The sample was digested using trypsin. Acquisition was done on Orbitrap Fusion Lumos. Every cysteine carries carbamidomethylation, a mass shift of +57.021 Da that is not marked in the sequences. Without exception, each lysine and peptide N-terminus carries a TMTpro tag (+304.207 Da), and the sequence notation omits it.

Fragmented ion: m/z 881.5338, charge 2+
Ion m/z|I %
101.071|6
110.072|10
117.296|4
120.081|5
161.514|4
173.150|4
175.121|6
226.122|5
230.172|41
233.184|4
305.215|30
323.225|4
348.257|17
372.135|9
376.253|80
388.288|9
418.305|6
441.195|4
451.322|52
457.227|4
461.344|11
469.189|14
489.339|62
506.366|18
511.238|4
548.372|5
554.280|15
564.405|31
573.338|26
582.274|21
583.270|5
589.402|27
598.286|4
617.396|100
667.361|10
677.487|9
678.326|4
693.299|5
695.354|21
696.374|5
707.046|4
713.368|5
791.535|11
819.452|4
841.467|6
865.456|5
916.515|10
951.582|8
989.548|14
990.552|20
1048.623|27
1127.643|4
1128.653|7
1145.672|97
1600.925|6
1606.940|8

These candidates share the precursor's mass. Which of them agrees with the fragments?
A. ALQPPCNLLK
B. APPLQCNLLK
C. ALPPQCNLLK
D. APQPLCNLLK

A - ALQPPCNLLK. Count the b and y ions that match: 10 for A, 5 for B, 6 for C and 5 for D.

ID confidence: confident, 99%
Peak identities: 451.322: y1, 564.405: y2, 677.487: y3, 791.535: y4, 1048.623: y6, 1145.672: y7, 573.338: y7++, 376.253: b1, 489.339: b2, 617.396: b3, 1128.653: y7-NH3, 348.257: a1, 461.344: a2, 589.402: a3, 372.135: int(PCN), 469.189: int(PPCN), 582.274: int(PPCNL), 695.354: int(PPCNLL), 101.071: immonium Q, 305.215: whole tag